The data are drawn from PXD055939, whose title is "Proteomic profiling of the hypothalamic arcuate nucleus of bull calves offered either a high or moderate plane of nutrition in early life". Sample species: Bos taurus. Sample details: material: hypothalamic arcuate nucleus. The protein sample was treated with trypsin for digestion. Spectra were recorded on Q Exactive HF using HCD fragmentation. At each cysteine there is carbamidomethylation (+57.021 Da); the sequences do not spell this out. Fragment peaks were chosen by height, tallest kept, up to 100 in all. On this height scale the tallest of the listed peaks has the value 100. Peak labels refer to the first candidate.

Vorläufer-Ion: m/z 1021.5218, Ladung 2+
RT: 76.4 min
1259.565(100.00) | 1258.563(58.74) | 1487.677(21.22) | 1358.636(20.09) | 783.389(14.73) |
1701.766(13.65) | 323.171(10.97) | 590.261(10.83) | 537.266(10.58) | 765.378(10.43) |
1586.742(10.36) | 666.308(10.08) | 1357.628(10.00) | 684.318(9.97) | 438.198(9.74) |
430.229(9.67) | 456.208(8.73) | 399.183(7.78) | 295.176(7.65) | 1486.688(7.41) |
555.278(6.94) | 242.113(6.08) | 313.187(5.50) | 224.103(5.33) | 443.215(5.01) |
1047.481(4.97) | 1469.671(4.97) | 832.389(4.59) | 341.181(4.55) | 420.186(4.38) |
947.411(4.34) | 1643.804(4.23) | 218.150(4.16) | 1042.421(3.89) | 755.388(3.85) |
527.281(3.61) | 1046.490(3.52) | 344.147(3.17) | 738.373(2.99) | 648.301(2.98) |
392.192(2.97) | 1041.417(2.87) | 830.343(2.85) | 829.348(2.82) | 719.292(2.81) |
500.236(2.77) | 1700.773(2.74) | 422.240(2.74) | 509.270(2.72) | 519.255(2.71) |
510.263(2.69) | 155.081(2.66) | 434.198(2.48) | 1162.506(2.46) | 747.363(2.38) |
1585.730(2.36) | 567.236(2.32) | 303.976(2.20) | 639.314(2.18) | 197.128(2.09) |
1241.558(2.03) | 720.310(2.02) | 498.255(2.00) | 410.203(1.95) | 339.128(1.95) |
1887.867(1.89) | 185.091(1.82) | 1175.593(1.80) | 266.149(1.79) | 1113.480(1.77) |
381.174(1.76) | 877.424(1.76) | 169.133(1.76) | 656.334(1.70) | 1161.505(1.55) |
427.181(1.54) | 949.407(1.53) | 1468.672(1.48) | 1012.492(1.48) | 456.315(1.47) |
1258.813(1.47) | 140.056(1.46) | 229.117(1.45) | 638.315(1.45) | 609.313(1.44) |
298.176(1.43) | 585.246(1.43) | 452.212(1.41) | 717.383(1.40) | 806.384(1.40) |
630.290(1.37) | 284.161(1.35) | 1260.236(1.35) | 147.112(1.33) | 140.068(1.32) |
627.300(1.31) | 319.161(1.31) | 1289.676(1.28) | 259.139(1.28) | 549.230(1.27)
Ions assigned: y1 +K at 147.11, y4 +PVI at 456.32, b15 at 1586.74
Likeliest peptide: VGADLSHVFCTQEAAPVIK (60%) / something else (40%)
Looks chimeric with: GPSVDVEVPDVDLECPDAK (2+), giving b2 at 155.08, y2 at 218.15, b3 at 242.11, b4 at 341.18, y4 at 430.23, b5 at 456.21, b6 at 555.28, y5 at 590.26, b7 at 684.32, b8 at 783.39, y7 at 832.39, y8 at 947.41, y10 at 1161.51, y11 at 1258.56, y12 at 1357.63, y15 at 1700.77